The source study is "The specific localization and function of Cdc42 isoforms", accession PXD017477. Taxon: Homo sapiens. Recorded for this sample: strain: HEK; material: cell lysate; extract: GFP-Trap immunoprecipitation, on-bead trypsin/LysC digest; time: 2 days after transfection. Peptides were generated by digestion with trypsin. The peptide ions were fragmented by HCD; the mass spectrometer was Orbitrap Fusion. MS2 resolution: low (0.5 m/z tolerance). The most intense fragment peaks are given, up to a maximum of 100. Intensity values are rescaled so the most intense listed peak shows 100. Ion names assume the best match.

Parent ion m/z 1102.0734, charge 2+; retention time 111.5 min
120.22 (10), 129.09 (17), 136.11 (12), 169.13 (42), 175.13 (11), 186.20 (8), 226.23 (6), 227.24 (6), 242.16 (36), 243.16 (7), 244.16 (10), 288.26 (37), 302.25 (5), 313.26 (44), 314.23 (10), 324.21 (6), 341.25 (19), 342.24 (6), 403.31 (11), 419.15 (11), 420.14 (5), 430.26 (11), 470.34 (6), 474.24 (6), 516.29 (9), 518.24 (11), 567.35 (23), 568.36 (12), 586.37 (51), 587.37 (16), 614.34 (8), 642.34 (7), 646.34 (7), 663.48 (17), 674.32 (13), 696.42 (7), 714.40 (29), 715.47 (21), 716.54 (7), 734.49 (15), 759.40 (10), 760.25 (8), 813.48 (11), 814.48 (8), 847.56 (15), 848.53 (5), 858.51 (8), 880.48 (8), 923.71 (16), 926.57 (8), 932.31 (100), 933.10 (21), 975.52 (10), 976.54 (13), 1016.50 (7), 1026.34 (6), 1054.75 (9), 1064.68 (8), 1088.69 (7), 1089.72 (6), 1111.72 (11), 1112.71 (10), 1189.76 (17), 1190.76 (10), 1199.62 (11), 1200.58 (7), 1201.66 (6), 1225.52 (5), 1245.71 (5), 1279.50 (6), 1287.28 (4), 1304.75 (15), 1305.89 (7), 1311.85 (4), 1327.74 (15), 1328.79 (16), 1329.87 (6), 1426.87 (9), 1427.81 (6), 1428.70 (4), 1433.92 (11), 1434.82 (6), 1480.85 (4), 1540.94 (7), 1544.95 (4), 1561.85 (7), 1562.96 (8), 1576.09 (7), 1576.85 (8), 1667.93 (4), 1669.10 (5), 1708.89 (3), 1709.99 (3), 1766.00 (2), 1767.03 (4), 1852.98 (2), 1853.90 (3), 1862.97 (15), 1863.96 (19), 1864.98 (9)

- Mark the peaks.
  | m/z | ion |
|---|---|
| 175.13 | y1 |
| 288.26 | y2 |
| 403.31 | y3 |
| 516.29 | y4 |
| 663.48 | y5 |
| 734.49 | y6 |
| 847.56 | y7 |
| 975.52 | y8 |
| 1088.69 | y9 |
| 1189.76 | y10 |
| 1304.75 | y11 |
| 1433.92 | y12 |
| 1561.85 | y13 |
| 1708.89 | y14 |
| 1766.00 | y15 |
| 1862.97 | y16 |
| 932.31 | y16²⁺ |
| 242.16 | b3 |
| 341.25 | b4 |
| 642.34 | b7 |
| 1540.94 | b15 |
| 646.34 | y5-NH3 |
| 586.37 | y10-H2O²⁺ |
| 1544.95 | y13-NH3 |
| 324.21 | b4-NH3 |
| 313.26 | a4 |
| 614.34 | a7 |
| 120.22 | imm. F |
| 848.53 | y7 isotope |
| 1089.72 | y9 isotope |
| 1190.76 | y10 isotope |
| 1305.89 | y11 isotope |
| 1434.82 | y12 isotope |
| 1709.99 | y14 isotope |
| 1863.96 | y16 isotope |

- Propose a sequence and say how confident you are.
  #1 SGPVPGFQEDTLQLAFIDLR, probability 0.99

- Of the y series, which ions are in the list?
  y1, y2, y3, y4, y5, y6, y7, y8, y9, y10, y11, y12, y13, y14, y15 and y16.

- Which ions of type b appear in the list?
  b3, b4, b7 and b15.

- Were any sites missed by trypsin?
  None were missed.

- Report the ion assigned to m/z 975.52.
  m/z: 975.52 | Ion: y8 | Description: the last 8 residues (QLAFIDLR), charge 1+